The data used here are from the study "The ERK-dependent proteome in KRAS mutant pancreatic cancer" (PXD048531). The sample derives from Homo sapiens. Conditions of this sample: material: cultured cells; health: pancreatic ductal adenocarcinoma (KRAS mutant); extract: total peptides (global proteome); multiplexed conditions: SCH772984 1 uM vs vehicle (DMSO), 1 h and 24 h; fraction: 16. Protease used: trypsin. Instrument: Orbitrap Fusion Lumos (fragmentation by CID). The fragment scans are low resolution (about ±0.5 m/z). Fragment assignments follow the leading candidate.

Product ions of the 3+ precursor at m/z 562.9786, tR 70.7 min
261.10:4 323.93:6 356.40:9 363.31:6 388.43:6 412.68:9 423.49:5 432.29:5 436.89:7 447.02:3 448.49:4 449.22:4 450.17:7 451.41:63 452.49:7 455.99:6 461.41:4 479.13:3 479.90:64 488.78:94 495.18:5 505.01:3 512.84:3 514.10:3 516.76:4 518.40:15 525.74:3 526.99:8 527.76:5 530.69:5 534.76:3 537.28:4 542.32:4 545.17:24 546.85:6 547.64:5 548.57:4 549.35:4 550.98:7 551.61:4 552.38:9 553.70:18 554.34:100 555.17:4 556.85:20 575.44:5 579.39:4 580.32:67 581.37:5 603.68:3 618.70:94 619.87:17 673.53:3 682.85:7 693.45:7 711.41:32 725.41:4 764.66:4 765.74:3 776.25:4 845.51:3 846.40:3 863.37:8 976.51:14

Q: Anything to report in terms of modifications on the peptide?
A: Yes. Reportable: a TMTpro tag on the N-terminus and a TMTpro tag on K9.

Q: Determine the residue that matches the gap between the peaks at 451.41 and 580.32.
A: Between the peaks lies a gap of 128.91, matching glutamate (E), for which the residue mass is 129.04.

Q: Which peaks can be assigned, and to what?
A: {"356.40": "y3 2+", "412.68": "y4 2+", "451.41": "y1", "452.49": "y1 iso1", "479.90": "b6-H2O 2+", "488.78": "b6 2+", "545.17": "b7-H2O 2+", "554.34": "b7 2+", "580.32": "y2", "581.37": "y2 iso1", "618.70": "b8 2+", "711.41": "y3", "863.37": "b5", "976.51": "b6"}

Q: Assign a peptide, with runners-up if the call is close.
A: [TMTpro]-QDVESLMEK[TMTpro]
ID confidence: almost certain

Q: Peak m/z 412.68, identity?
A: m/z 412.68 is y4 2+: the last 4 residues (LMEK), charge 2+.

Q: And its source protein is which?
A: Coiled-coil domain-containing protein 91 (CCDC91, Q7Z6B0), residues 157 to 165.